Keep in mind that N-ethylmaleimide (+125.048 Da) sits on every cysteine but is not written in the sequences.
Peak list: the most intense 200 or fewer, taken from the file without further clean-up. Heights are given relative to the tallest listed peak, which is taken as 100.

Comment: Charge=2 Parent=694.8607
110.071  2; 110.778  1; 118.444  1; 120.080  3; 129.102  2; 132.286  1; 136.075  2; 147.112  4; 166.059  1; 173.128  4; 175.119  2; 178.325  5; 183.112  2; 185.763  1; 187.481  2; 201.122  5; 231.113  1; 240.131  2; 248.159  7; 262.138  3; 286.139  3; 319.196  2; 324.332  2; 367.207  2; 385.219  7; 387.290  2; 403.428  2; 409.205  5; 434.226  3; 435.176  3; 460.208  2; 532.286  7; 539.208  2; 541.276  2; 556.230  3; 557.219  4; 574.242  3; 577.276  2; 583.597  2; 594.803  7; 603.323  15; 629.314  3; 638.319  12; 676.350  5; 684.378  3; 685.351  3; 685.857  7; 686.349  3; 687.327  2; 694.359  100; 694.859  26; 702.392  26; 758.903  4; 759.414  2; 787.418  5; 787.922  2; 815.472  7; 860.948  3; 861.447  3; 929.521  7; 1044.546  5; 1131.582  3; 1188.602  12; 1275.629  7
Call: LSGSDNIVAFHTK - very high
Modifications: none
Formula: C61H97N17O20
Error: -2.0 ppm
Neutral mass: 1387.707 Da
Cleavage: one end was not made by the enzyme
Ion assignments:
110.071  immonium H
120.080  immonium F
129.102  y1-18
147.112  y1
173.128  a2
183.112  b2-18
201.122  b2
240.131  b3-18
248.159  y2
367.207  y3-18
385.219  y3
460.208  b5
532.286  y4
556.230  b6-18
557.219  b6-17
574.242  b6
594.803  y11(2+)
603.323  y5
629.314  y12-18(2+)
638.319  y12(2+)
684.378  y6-18
685.857  precursor-18(2+)
687.327  b7
694.859  precursor(2+)
702.392  y6
815.472  y7
929.521  y8
1044.546  y9
1131.582  y10
1188.602  y11
1275.629  y12

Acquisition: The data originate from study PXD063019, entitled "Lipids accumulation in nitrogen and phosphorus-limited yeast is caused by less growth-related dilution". The study covers Yarrowia lipolytica and Rhodotorula toruloides. Conditions of this sample: strain: IFO0880; material: cells; method: label-free data-dependent acquisition, Orbitrap Fusion Lumos. Digested with trypsin. Note that fragmentation was by HCD.